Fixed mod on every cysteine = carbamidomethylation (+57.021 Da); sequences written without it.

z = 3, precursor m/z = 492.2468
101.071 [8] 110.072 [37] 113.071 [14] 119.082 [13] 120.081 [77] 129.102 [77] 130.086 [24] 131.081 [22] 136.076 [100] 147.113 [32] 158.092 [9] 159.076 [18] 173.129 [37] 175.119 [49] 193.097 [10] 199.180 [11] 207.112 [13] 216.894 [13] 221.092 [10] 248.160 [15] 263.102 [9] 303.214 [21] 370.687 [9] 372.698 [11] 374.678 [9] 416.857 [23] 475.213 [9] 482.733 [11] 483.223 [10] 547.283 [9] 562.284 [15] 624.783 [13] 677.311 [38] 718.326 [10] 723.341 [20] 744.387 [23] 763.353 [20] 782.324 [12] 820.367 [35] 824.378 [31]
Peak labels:
y1+ +R	175.119
y2+ +K	303.214
y4+ +ED	547.283
y6+ +SE	763.353
y11++	624.783
y11+++	416.857
y1-NH3+	158.092
y8-H2O++	483.223
a2+	199.180
imm H	110.072
imm Y	136.076
Interpretation: IIHGAGYSEEDKR
Confidence: fairly confident
Error: -1.8 ppm; Explained intensity: 33%; Backbone bonds with an ion: 5 of 12; Protein: Guanine nucleotide-binding protein subunit alpha-11 (GNA11, P29992); Protein positions: 61-73; Organism: Homo sapiens; Observed mass: 1473.719 Da; Residues whose order the peaks leave open: H3-Y7, S8-E9, E10-D11

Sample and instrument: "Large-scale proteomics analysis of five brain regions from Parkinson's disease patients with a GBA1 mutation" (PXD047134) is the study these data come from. In terms of species, the sample is from Homo sapiens. Non-targeted proteomics of post-mortem brain tissue from Parkinson's disease patients with a GBA1 mutation, idiopathic Parkinson's disease patients and matched controls. The study asks how protein levels and pathways differ between these groups across five brain regions. The sample: material: brain tissue; clinical group: idiopathic Parkinson's disease. Proteolytic enzyme: trypsin. The instrument was Q Exactive HF, and the fragmentation method was HCD.